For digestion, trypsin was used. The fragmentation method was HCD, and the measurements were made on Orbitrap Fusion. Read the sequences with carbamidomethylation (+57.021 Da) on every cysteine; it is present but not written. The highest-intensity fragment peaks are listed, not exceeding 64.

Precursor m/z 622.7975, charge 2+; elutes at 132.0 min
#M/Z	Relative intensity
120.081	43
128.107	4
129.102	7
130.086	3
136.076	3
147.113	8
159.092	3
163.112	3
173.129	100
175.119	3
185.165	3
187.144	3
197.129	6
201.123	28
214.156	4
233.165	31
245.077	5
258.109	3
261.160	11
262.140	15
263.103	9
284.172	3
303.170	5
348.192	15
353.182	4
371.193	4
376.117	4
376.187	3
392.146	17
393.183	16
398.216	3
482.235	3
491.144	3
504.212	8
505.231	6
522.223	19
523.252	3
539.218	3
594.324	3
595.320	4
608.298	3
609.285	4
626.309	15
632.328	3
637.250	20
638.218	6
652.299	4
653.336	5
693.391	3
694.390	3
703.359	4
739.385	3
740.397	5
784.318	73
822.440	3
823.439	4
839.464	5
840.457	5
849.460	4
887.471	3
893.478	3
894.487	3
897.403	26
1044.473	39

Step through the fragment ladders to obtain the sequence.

The precursor at m/z 622.7975, charge 2+, has a neutral mass of 1243.580 Da.

y ions, from the C-terminus, starting at water plus a proton (19.018):
y1 147.113: +128.095 = K
y2 262.140: +115.027 = D
y3 393.183: +131.043 = M
y4 522.223: +129.040 = E
y5 637.250: +115.027 = D
y6 784.318: +147.068 = F
y7 897.403: +113.085 = L/I
y8 1044.473: +147.070 = F
MH+ minus the last y ion: 200.11 = a gap that may be L/I + S, or T + V (this step gives no order)

From the N-terminus, the b series, with one proton (1.007) as its origin:
b2 201.123: +200.116 = a gap that may be L/I + S, or T + V (this step gives no order)
b3 348.192: +147.069 = F

Result: <gap 200.116>FLFDEMDK, incomplete where a mass is shown. L = Leu or Ile.

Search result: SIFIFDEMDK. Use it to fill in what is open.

SI accounts for the 200.116 gap (calc. 200.116).
The whole peptide comes to 1243.579 Da, against 1243.580 measured.

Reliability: 98%
Peak annotations:
imm F: 120.081
y1-H2O: 129.102
y1-NH3: 130.086
y1: 147.113
a2: 173.129
b2: 201.123
int. IF-CO: 233.165
int. DE: 245.077
int. IF: 261.160
y2: 262.140
int. FD: 263.103
b3: 348.192
int. DEM: 376.117
int. IFD: 376.187
int. FDE: 392.146
y3: 393.183
int. DEMD: 491.144
y4-H2O: 504.212
int. IFDE: 505.231
y4: 522.223
int. FIFD: 523.252
y5: 637.250
y6: 784.318
y7: 897.403
y8: 1044.473